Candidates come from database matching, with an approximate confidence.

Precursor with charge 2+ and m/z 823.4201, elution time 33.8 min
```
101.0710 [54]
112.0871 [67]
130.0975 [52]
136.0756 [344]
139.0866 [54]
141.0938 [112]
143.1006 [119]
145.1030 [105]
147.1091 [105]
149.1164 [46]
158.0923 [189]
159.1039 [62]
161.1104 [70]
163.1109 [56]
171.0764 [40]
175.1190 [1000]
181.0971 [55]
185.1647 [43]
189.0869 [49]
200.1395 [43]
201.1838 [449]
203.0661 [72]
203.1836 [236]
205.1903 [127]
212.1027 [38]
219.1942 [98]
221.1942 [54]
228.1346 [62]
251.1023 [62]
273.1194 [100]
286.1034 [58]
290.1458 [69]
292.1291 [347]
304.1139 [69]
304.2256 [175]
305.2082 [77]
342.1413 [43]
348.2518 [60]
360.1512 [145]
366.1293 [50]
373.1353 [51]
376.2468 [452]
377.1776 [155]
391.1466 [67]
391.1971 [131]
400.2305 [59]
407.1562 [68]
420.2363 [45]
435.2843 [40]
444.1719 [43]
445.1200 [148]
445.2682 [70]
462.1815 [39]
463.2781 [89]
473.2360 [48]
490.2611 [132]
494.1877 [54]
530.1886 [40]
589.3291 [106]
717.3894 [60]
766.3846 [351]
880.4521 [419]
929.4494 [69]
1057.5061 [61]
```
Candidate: [iTRAQ8plex]-ASTSDYQVISDR, 99%
Modified residues: an iTRAQ 8-plex tag on the N-terminus
Calculated mass: 1644.8262 Da
Mass error: -0.3 ppm
Bond coverage: 9 of 11
Source protein: Nucleoporin NUP35 (Nup35, Q68FY1)
Stretches of unproven order: T3-D5
Matched peaks:
- 175.1190: y1
- 376.2468: b1
- 880.4521: y7
- 766.3846: b5
- 292.1291: YQ internal
- 136.0756: imm. Y
- 158.0923: y1-NH3
- 377.1776: y3
- 360.1512: y3-NH3
- 490.2611: y4
- 391.1971: YQV internal
- 589.3291: y5
- 273.1194: y2-NH3
- 463.2781: b2
- 305.2082: intact tag
- 203.0661: SD internal
- 445.2682: b2-H2O
- 290.1458: y2
- 929.4494: b6
- 304.1139: TSD internal
- 407.1562: DYQ internal
- 391.1466: STSD internal
- 112.0871: imm. R-NH3
- 228.1346: QV internal
- 1057.5061: b7
- 348.2518: a1
- 717.3894: y6
- 286.1034: TSD-H2O internal
- 494.1877: SDYQ internal
- 101.0710: imm. Q
- 366.1293: SDY internal
- 189.0869: ST internal
- 473.2360: y4-NH3
- 200.1395: QV-CO internal
- 435.2843: a2
- 171.0764: ST-H2O internal

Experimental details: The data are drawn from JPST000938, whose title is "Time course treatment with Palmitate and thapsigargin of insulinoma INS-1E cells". Organism of origin: Rattus rattus. Experimental condition: material: INS-1E insulinoma cells; strain: INS-1E. Proteolytic enzyme: trypsin. Recorded with HCD fragmentation (instrument: LTQ Orbitrap Velos).